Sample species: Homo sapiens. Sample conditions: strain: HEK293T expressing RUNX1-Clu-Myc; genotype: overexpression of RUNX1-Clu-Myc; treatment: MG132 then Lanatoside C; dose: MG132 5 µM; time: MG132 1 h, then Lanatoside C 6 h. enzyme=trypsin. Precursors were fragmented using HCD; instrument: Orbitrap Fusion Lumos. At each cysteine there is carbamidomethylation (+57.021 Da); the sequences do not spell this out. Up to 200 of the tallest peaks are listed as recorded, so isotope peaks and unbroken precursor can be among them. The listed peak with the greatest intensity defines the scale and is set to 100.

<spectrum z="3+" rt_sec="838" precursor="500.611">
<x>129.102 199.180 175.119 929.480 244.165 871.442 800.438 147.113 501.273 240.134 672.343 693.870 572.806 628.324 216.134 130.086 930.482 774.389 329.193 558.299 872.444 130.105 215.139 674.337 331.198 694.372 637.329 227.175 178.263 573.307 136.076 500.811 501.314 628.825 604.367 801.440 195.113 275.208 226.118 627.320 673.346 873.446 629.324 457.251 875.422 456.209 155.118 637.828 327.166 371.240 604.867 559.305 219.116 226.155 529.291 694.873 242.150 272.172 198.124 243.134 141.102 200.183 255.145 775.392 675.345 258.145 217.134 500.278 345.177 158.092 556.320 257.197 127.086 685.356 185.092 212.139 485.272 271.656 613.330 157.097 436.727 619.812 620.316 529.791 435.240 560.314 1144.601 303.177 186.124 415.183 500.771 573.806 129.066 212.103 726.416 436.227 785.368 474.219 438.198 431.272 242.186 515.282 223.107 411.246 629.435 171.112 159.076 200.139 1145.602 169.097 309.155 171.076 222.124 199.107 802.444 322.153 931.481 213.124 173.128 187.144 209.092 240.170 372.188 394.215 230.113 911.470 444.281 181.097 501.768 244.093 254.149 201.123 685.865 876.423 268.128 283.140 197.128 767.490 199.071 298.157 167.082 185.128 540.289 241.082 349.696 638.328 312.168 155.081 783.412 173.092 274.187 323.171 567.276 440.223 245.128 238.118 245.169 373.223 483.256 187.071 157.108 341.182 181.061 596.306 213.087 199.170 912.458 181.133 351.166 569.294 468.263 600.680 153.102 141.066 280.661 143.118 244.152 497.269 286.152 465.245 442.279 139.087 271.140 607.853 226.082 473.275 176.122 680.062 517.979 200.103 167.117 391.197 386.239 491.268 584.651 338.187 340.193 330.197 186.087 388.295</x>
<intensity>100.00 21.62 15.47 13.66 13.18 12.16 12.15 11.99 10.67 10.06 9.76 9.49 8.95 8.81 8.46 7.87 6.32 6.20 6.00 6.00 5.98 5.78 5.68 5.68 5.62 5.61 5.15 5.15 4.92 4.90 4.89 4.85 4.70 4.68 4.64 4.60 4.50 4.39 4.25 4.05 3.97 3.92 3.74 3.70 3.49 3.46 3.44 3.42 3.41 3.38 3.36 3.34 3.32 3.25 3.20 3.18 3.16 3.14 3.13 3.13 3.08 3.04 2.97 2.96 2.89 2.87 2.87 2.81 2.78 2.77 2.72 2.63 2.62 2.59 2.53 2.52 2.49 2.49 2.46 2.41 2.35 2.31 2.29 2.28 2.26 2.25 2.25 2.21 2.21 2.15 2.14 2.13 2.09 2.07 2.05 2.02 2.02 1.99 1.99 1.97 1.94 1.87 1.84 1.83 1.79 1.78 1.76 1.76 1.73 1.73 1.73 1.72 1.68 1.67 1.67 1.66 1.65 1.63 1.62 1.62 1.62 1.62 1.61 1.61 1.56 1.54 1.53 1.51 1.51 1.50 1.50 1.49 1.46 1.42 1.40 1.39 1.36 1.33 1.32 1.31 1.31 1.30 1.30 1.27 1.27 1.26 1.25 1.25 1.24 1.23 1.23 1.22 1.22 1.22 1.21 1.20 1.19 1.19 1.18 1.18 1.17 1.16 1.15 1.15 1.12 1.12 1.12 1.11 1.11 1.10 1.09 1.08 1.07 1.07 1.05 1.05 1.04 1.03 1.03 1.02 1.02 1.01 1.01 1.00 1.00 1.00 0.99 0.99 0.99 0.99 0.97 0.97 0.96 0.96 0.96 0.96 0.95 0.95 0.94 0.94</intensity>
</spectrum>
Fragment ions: 157.11: y1-H2O+, 158.09: y1-NH3+, 175.12: y1+, 176.12: y1+ M+1, 199.18: a2+, 200.18: a2+ M+1, 227.18: b2+, 255.15: y2-NH3+, 271.14: y5-NH3++, 272.17: y2+, 283.14: int(QGP), 312.17: y3-NH3+, 327.17: int(ESK-H2O), 329.19: y3+, 330.20: y3+ M+1, 345.18: int(ESK), 372.19: int(EKN), 440.22: y4-NH3+, 457.25: y4+, 465.25: y8++, 473.28: int(SKEK), 474.22: int(ESKE), 529.29: y9++, 529.79: y9++ M+1, 540.29: y5-H2O+, 558.30: y5+, 572.81: y10++, 573.31: y10++ M+1, 573.81: y10++ M+2, 628.32: y11-H2O++, 628.83: y11-H2O++ M+1, 629.32: y11-H2O++ M+2, 637.33: y11++, 637.83: y11++ M+1, 638.33: y11++ M+2, 672.34: y6+, 673.35: y6+ M+1, 685.36: y12-NH3++, 693.87: y12++, 694.37: y12++ M+1, 694.87: y12++ M+2, 783.41: y7-NH3+, 800.44: y7+, 801.44: y7+ M+1, 802.44: y7+ M+2, 911.47: y8-H2O+, 912.46: y8-NH3+, 929.48: y8+, 930.48: y8+ M+1, 931.48: y8+ M+2, 1144.60: y10+, 1145.60: y10+ M+1
Top hit: ILESKEKNTQGPR (confident)
Matched intensity: 32% | Backbone bonds with an ion: 12 of 12 | Source protein: GTP-binding protein 4 (GTPBP4, Q9BZE4)
Likely co-fragmented peptide: KKEEPSQNDISPK (3+, m/z 500.59): 147.11: y1+, 244.17: y2+, 257.20: b2+, 331.20: y3+, 386.24: b3+, 444.28: y4+, 515.28: b4+, 559.31: y5+